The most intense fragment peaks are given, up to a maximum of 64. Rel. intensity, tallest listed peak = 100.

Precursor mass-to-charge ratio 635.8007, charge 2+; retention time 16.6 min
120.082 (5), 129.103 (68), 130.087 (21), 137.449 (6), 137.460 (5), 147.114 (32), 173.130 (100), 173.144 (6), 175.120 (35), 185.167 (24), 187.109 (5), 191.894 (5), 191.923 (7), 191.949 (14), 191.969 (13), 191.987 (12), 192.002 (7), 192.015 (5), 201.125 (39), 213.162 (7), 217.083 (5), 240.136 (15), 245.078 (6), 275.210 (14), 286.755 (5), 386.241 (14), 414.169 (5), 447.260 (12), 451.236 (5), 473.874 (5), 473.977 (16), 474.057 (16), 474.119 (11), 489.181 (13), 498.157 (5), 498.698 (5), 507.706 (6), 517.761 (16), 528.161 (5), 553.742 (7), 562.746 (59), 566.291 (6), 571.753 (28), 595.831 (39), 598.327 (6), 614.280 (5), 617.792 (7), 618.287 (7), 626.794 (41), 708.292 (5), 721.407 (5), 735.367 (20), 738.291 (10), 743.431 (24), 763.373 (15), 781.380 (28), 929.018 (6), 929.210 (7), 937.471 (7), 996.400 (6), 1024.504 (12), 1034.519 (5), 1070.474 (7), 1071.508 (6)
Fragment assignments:
* 147.114 = y1
* 275.210 = y2
* 743.431 = y6
* 1070.474 = y9
* 201.125 = b2
* 528.161 = b5
* 996.400 = b9
* 562.746 = b10++
* 129.103 = y1-H2O
* 130.087 = y1-NH3
* 386.241 = y3-H2O
* 553.742 = b10-H2O++
* 173.130 = a2
* 626.794 = p-H2O++
First choice: SISSDPLEEKK with a calcium ion in place of two protons (+37.947 Da) (unlocalised)
Confidence: 0.90
Other contenders: nothing close
Source protein: Structure-specific endonuclease subunit SLX4 (SLX4, Q8IY92) | Residues: 1170-1180 | Organism: Homo sapiens | Observed mass: 1269.587 Da

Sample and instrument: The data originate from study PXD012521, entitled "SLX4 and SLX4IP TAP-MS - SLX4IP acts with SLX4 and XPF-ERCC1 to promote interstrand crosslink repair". Source organism: Homo sapiens. The proteins had been digested by trypsin. MS/MS on Q Exactive, fragmentation by HCD.